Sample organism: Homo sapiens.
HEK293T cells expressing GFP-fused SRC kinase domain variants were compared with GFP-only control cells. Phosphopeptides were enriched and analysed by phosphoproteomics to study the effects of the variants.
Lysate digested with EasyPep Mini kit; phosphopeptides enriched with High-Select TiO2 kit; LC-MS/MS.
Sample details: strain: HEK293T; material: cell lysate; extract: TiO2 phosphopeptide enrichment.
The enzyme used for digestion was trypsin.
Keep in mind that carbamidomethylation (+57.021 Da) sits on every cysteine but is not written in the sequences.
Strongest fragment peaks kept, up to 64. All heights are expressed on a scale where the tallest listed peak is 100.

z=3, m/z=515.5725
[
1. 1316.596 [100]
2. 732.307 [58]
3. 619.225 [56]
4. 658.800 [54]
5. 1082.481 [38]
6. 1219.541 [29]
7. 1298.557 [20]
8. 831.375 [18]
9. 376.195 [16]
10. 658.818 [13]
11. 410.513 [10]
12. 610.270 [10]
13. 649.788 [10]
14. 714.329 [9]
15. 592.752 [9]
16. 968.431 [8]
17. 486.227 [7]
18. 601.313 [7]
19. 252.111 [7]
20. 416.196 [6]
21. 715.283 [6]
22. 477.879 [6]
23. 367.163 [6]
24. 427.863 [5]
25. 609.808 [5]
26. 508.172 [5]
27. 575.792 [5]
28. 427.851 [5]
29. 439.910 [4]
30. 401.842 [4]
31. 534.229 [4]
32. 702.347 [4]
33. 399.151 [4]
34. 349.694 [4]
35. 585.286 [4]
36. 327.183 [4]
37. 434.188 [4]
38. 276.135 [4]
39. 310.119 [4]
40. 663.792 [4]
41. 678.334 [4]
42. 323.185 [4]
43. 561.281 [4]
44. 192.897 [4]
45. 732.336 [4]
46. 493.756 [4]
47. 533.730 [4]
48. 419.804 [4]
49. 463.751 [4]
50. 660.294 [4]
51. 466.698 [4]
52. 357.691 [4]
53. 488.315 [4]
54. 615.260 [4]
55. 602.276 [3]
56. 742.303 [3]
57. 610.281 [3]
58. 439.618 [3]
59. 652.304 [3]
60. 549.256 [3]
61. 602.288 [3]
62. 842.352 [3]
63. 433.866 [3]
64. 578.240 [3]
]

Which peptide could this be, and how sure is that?
LDPHNHVLY[Phospho]SNR
Certainty: near certain, 99%

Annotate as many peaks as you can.
1316.60 is y(10) | 732.31 is y(5) | 619.23 is y(4) | 658.80 is y(10)^2 | 1082.48 is y(8) | 1219.54 is y(9) | 1298.56 is y(10)-18 | 831.38 is y(6) | 376.20 is y(3) | 610.27 is y(9)^2 | 649.79 is y(10)-18^2 | 714.33 is b(6) | 968.43 is y(7) | 252.11 is internal HN | 416.20 is y(6)^2 | 715.28 is y(5)-17 | 477.88 is y(11)^3 | 585.29 is internal PHNHV | 310.12 is y(4)^2 | 463.75 is b(8)^2